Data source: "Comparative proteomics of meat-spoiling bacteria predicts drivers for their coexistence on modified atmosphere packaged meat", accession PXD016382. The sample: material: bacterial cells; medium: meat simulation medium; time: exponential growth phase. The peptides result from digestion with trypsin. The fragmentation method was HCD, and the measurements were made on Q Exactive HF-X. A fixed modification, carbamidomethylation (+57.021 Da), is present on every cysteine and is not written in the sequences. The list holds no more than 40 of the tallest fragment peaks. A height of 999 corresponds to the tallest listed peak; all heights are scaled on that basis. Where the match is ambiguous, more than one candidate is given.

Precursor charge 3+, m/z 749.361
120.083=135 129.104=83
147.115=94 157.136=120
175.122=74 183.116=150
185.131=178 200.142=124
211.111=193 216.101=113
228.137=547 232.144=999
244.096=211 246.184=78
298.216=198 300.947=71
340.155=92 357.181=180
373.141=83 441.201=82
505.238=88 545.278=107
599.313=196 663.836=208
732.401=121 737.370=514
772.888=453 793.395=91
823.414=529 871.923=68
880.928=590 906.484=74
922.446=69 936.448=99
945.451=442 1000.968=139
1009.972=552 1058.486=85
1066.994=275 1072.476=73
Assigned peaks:
  175.122 y1
  232.144 y2
  545.278 y5
  599.313 y10^2+
  663.836 y11^2+
  737.370 y12^2+
  772.888 y13^2+
  823.414 y14^2+
  880.928 y15^2+
  945.451 y16^2+
  1009.972 y17^2+
  1066.994 y18^2+
  228.137 b2
  357.181 b3
  216.101 y4-17^2+
  871.923 y15-18^2+
  936.448 y16-18^2+
  1000.968 y17-18^2+
  1058.486 y18-17^2+
  211.111 b2-17
  340.155 b3-17
  200.142 a2
  244.096 internal NE
  373.141 internal NEE
  120.083 imm(F)
Peptide call: INEEDTAFESFYVRPTN(+0.98)GR (98%)
Elemental formula: C98H144N26O35
Cleavages seen: 12 of 18
Protein's organism: Carnobacterium divergens
Neutral mass: 2245.061 Da
Stretches of unproven order: S10-R14, P15-N17